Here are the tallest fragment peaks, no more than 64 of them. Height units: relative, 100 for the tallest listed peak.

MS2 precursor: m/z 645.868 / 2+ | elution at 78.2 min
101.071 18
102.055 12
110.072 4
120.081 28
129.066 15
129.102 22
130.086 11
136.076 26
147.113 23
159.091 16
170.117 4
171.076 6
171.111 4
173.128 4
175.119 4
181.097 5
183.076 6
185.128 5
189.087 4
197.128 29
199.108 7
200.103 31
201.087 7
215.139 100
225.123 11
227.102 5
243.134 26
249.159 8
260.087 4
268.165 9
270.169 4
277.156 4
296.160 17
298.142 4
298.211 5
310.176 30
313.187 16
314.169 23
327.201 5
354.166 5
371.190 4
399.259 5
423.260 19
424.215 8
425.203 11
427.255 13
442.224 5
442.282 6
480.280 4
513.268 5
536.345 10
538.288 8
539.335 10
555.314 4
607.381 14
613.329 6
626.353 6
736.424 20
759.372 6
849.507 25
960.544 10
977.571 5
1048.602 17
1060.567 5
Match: EIAQLEALLYK
Est. probability: 99%
Not ruled out: n/a
Molecular formula: C60H99N13O18; Bond coverage: 9 of 10; Protein: Splicing factor 3A subunit 3 (noi, O46106); Protein positions: 320-330; Precursor neutral mass: 1289.721 Da
Peak annotations:
  215.139 a2
  200.103 int. AQ
  310.176 y2
  243.134 b2
  136.076 immonium Y
  849.507 y7
  147.113 y1
  314.169 b3
  129.102 y1-H2O
  736.424 y6
  423.260 y3
  101.071 immonium Q
  1048.602 y9
  296.160 b3-H2O
  313.187 int. IAQ
  607.381 y5
  427.255 int. LEAL
  102.055 a1
  130.086 y1-NH3
  225.123 b2-H2O
  425.203 b4-NH3
  960.544 y8-NH3
  536.345 y4
  538.288 b5-NH3
  424.215 b4-H2O
  249.159 int. LY-CO
  201.087 int. EA
  183.076 int. EA-H2O
  185.128 int. IA
  977.571 y8
  298.211 int. ALL
  277.156 int. LY
  555.314 b5
  371.190 int. QLE
  480.280 y8-H2O²⁺

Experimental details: Source species: Drosophila melanogaster. Protein cleavage by trypsin. Setup: Q Exactive, HCD.